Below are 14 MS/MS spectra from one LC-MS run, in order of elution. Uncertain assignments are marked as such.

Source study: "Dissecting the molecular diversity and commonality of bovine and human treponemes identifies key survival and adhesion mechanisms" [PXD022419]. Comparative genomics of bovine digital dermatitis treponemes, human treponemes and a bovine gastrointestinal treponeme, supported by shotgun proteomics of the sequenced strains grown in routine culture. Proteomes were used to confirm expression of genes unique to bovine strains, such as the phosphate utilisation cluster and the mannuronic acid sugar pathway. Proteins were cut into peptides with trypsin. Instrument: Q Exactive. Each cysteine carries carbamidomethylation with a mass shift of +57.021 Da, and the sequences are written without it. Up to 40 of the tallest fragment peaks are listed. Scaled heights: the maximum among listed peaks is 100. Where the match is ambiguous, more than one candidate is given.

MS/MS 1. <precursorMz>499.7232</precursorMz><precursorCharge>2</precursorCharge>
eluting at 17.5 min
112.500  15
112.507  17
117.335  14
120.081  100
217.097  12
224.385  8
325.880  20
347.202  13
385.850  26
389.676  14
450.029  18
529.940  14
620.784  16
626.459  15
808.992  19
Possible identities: no confident match

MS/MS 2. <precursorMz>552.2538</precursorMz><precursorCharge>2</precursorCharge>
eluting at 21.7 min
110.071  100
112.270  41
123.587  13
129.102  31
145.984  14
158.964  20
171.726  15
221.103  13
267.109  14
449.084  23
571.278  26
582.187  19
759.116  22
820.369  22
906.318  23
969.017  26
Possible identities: no peptide assigned

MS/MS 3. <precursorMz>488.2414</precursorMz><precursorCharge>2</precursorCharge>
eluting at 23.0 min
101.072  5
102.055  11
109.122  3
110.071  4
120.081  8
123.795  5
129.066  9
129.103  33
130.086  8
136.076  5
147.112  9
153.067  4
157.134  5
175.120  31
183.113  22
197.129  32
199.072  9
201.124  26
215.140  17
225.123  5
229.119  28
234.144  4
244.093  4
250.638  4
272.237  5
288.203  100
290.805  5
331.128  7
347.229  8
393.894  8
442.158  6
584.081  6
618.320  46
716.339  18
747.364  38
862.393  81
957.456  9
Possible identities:
1) LDESQDLR, highly likely
Modifications: none
Share of listed intensity explained: 60%
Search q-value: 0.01
Source protein: Alpha-2-macroglobulin domain-containing protein (TPE_2584, S6A540)
Peak assignments:
101.072  imm Q
102.055  imm E
175.120  y1
201.124  a2
229.119  b2
244.093  internal-QD
288.203  y2
331.128  internal-SQD
618.320  y5
747.364  y6
862.393  y7

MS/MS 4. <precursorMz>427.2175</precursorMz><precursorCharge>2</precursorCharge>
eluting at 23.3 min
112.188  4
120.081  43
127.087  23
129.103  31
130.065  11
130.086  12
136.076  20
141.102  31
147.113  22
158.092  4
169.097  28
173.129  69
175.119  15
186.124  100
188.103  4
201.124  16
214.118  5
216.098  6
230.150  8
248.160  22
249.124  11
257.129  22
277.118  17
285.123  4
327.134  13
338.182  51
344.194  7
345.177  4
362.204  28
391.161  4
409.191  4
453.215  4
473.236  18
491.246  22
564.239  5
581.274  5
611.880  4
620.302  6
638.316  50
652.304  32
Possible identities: not identified

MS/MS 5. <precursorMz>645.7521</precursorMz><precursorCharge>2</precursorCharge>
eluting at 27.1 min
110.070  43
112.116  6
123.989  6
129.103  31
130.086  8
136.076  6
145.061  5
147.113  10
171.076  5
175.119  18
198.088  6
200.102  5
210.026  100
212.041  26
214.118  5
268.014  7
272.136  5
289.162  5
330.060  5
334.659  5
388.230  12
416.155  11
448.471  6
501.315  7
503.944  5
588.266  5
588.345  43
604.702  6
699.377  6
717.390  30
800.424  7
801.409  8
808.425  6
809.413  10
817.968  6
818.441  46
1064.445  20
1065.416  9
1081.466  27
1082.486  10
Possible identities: no confident match

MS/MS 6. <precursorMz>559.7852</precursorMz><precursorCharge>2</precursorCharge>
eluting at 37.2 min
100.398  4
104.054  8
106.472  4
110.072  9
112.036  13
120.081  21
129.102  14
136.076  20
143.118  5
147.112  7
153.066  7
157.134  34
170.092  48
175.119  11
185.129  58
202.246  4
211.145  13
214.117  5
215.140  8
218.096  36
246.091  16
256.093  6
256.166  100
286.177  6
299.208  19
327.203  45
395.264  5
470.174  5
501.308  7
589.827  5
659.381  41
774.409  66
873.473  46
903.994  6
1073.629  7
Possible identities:
1) NMVDSAVNIR, highly likely
Modifications: none
Share of listed intensity explained: 39%
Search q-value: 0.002
Source protein: Glutamate synthase (NADPH) small subunit (TPE_2308, S5ZQ60)
Peak assignments:
104.054  imm M
175.119  y1
218.096  a2
246.091  b2
327.203  internal-VNI
501.308  y4
659.381  y6
774.409  y7
873.473  y8

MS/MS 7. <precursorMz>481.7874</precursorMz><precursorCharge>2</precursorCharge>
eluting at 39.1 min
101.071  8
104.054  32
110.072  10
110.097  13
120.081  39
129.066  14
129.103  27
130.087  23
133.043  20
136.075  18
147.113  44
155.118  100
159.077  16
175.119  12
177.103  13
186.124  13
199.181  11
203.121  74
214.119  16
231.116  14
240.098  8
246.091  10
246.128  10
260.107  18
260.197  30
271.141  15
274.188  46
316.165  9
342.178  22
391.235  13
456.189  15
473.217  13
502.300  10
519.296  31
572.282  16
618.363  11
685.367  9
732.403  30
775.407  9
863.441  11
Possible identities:
1) QQFSVIIK, more likely than not
Peak assignments:
101.071  a1
120.081  imm F
129.103  y1-H2O
130.087  y1-NH3
147.113  y1
240.098  b2-NH3
260.197  y2
473.217  b4-H2O
572.282  b5-H2O
685.367  b6-H2O
Further peaks fit a co-eluting peptide: VMNVGAMIK (2+, m/z 481.76): b2 231.116, y3 391.235, y5 519.296, y6 618.363, y7 732.403

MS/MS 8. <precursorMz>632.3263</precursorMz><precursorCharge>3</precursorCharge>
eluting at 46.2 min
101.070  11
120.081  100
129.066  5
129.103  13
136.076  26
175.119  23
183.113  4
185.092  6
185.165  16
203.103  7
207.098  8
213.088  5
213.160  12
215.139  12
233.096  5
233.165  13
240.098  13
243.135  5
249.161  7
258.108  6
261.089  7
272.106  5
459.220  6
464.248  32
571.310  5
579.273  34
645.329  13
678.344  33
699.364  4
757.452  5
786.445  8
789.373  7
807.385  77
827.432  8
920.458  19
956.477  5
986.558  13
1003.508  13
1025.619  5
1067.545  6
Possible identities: no peptide assigned
A peptide near this m/z would explain some peaks: VLTQEQQFIEVDTTSR (3+, m/z 631.99): y1 175.119, b2 213.160, y4 464.248, b5 571.310, y5 579.273, y6 678.344, b6 699.364, y7 807.385

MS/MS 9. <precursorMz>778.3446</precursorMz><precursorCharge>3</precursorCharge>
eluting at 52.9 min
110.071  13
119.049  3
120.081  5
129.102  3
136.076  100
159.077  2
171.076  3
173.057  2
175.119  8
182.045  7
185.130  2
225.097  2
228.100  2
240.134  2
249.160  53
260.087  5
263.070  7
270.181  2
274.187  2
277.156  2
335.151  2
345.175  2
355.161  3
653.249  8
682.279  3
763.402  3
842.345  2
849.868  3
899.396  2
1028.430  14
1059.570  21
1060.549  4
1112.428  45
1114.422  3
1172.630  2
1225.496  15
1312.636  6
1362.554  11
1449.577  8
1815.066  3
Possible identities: none found

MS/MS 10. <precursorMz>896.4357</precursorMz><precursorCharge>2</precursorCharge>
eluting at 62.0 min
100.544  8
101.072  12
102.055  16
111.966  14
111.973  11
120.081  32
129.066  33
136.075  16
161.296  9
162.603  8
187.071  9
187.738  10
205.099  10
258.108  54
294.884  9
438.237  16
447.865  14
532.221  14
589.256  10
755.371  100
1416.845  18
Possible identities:
1) GAEVFGFTDLPGYGYAK, highly likely
Modifications: none
Share of listed intensity explained: 68%
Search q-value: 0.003
Source protein: Probable GTP-binding protein EngB (engB, S5ZST1)
Peak assignments:
101.072  a2
102.055  imm E
120.081  imm F
129.066  b2
136.075  imm Y
205.099  internal-FG
258.108  b3
438.237  y4
755.371  y7

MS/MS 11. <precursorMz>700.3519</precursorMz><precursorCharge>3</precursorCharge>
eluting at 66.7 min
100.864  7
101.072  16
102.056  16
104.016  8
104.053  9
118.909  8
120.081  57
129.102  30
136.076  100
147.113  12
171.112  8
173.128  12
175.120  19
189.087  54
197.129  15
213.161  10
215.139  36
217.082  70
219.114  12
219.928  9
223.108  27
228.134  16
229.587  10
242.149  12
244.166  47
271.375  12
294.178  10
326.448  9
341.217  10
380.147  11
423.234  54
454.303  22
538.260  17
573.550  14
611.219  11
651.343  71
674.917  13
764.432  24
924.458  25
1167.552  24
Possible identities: none found
A peptide near this m/z would explain some peaks: SEYPTLQLNQCILDFTR (3+, m/z 700.02): y1 175.120, b2 217.082, b3 380.147, y3 423.234, y4 538.260, y5 651.343, y6 764.432, y7 924.458

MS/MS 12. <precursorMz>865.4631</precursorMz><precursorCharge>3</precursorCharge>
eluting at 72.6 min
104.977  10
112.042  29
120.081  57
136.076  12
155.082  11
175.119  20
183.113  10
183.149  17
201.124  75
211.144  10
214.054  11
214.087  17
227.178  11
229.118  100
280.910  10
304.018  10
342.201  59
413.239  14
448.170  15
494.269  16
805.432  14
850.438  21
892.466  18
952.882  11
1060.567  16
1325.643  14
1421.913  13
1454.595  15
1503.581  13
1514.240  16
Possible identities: not identified

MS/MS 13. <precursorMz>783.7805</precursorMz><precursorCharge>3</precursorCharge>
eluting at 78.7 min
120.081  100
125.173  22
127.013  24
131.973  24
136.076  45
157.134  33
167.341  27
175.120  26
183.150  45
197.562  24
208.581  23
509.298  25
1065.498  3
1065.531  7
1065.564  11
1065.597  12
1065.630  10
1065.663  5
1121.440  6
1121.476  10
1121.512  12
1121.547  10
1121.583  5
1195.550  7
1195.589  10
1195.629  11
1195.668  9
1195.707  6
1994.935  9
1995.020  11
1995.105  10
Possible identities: no reliable match

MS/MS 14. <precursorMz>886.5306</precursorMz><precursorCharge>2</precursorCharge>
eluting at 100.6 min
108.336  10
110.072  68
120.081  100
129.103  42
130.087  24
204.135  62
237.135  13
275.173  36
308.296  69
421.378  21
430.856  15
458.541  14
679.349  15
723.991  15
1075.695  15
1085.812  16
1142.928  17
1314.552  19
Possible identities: none found